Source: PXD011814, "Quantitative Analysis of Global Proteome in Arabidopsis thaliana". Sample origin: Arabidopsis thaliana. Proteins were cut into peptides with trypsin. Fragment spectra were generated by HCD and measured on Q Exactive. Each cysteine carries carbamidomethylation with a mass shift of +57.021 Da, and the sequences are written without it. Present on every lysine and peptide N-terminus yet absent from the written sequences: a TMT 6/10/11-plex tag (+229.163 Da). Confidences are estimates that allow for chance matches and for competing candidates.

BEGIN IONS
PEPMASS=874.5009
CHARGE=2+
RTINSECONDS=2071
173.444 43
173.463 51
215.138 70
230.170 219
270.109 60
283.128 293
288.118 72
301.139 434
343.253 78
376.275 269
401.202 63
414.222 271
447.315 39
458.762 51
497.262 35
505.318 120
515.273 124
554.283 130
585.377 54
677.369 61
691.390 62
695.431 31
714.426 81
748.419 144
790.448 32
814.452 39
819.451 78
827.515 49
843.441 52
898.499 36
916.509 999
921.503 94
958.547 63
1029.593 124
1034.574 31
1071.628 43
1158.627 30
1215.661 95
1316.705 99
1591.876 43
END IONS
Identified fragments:
376.275: y1
677.369: y4
790.448: y5
921.503: y6
1034.574: y7
343.253: b1
585.377: b3
714.426: b4
827.515: b5
958.547: b6
1071.628: b7
230.170: intact tag
Peptide matches:
1. LIEEIMIGEDK: 0.95
Mods: only the fixed ones; Share of listed intensity explained: 23%; Protein match: T-complex protein 1 subunit beta (CCT2, Q940P8); Protein positions: 343-353; Order not shown by the fragments: I2-E3, G8-D10